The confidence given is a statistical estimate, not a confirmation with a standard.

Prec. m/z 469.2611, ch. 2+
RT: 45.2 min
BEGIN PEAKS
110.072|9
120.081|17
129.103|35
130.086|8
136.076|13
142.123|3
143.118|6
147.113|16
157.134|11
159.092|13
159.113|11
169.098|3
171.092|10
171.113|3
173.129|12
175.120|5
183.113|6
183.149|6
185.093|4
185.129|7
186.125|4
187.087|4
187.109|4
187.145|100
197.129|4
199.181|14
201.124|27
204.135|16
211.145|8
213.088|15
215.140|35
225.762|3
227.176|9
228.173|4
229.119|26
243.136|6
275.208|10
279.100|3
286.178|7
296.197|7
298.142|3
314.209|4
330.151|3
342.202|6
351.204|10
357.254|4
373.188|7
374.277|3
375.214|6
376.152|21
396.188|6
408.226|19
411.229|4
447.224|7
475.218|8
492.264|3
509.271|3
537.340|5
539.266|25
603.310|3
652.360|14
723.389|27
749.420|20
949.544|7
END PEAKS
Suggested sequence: TLAIMGFGK 0.65; or TIAIMGFGK 0.30
Fragment annotation (first sequence):
120.081	imm(F)
129.103	y1-H2O
130.086	y1-NH3
147.113	y1
157.134	int(LA-CO)
185.129	int(LA)
186.125	y2-H2O
187.109	y2-NH3
187.145	a2
197.129	b2-H2O
204.135	y2
215.140	b2
286.178	b3
351.204	y3
408.226	y4
539.266	y5
723.389	y7
Further peaks fit a co-eluting peptide: VELLSIPDYVKK/3 at m/z 468.61, with b2 229.119, y2 275.208, b3 342.202, y3 374.277, y4 537.340, y6 749.420, y8 949.544

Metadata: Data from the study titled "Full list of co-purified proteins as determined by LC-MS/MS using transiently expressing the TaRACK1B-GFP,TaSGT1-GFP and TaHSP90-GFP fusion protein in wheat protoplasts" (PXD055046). The sample was taken from Triticum aestivum. Sample details: material: protoplasts; genotype: transient expression of TaSGT1-GFP; treatment: bait TaSGT1-GFP; time: 16 h after transfection; extract: immunoprecipitation eluate. The digest was prepared with trypsin. Fragmentation = HCD.